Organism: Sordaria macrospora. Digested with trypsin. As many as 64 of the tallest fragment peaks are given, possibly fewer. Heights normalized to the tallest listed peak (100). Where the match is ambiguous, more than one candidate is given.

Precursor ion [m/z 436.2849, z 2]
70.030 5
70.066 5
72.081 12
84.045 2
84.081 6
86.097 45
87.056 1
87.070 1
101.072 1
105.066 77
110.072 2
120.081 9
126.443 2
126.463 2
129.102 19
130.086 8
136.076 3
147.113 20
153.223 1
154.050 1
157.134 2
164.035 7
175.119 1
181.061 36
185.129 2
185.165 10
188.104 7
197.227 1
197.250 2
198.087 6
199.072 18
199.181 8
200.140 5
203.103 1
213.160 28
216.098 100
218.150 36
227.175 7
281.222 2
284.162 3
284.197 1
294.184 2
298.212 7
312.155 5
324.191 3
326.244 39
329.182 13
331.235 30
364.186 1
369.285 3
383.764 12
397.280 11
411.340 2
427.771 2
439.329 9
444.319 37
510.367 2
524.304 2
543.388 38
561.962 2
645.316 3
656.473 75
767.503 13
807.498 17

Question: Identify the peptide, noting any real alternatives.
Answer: SQLVLLAK - 99%

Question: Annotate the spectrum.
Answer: 147.113: y1, 218.150: y2, 331.235: y3, 444.319: y4, 543.388: y5, 656.473: y6, 216.098: b2, 329.182: b3, 129.102: y1-H2O, 130.086: y1-NH3, 200.140: y2-H2O, 767.503: y7-NH3, 198.087: b2-H2O, 199.072: b2-NH3, 312.155: b3-NH3, 524.304: b5-NH3, 188.104: a2, 427.771: parent-NH3++, 157.134: internal LA-CO, 185.129: internal LA, 185.165: internal LV-CO, 199.181: internal LL-CO, 213.160: internal LV, 227.175: internal LL, 298.212: internal LLA, 326.244: internal LVL, 397.280: internal VLLA, 439.329: internal LVLL, 72.081: imm V, 84.045: imm Q-NH3, 84.081: imm K-NH3, 86.097: imm L/I, 101.072: imm Q

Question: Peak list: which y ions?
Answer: y1, y2, y3, y4, y5 and y6.

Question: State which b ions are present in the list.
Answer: b2 and b3.

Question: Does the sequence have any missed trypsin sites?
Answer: No site was missed.